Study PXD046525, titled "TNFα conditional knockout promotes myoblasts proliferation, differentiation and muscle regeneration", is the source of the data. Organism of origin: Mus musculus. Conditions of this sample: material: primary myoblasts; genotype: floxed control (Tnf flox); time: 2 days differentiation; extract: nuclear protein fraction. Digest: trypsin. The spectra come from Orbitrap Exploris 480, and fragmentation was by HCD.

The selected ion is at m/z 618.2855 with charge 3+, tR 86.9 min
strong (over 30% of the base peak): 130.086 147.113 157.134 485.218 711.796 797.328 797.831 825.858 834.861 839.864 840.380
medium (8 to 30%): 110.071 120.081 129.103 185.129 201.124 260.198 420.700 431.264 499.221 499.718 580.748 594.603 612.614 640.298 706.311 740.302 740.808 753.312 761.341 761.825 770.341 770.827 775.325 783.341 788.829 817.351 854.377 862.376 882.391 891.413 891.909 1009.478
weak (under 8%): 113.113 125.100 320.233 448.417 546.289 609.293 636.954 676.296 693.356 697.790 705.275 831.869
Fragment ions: 147.113: y1 | 260.198: y2 | 431.264: y4 | 546.289: y5 | 693.356: y6 | 706.311: y11(2+) | 770.341: y12(2+) | 834.861: y13(2+) | 891.413: y14(2+) | 594.603: y14(3+) | 185.129: b2 | 129.103: y1-H2O | 130.086: y1-NH3 | 697.790: y11-NH3(2+) | 761.341: y12-H2O(2+) | 761.825: y12-NH3(2+) | 825.858: y13-H2O(2+) | 882.391: y14-H2O(2+) | 157.134: a2 | 612.614: precursor-NH3(3+) | 120.081: imm(F) | 891.909: y14(2+) isotope
Proposed peptide: ALEQFLQEYFDGNLK with a calcium ion in place of two protons (+37.947 Da); the site is not settled (0.90)
Taxon: Mus musculus